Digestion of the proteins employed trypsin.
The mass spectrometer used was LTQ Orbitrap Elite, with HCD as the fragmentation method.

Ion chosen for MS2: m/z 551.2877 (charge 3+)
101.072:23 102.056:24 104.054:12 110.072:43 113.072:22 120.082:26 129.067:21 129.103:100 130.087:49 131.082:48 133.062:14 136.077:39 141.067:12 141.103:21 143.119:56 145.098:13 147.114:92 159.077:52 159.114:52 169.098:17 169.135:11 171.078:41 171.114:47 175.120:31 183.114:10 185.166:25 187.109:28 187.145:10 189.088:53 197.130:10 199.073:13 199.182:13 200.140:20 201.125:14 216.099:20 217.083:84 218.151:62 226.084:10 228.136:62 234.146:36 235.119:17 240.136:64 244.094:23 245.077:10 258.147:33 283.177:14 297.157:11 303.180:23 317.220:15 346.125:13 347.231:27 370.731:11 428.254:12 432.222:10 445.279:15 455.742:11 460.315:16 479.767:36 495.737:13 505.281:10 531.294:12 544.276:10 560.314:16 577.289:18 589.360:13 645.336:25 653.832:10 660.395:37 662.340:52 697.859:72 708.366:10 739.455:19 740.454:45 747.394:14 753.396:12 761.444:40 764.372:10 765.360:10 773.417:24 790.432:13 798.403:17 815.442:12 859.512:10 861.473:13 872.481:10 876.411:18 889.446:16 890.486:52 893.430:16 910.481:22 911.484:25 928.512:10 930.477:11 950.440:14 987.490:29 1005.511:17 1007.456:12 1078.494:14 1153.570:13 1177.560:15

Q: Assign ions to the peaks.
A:
129.103 → y1-H2O
147.114 → y1
697.859 → y13++
240.136 → b3-H2O
228.136 → internal VAG
218.151 → y2
662.340 → y12++
159.077 → b2
159.114 → y3++
130.087 → y1-NH3
131.082 → a2
110.072 → H immonium
258.147 → b3
911.484 → y8 13C
773.417 → y7
102.056 → E immonium
101.072 → Q immonium
910.481 → y8
200.140 → y2-H2O
577.289 → y10++
445.279 → y4
317.220 → y3
201.125 → y2-NH3
747.394 → y14++
1153.570 → y10
141.067 → b2-H2O
428.254 → y4-NH3
455.742 → y8++
653.832 → y12-NH3++

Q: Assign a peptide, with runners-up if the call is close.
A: ASVAGLNEHNVDQVAK
Reliability: very high, 99%

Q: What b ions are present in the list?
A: b2 and b3.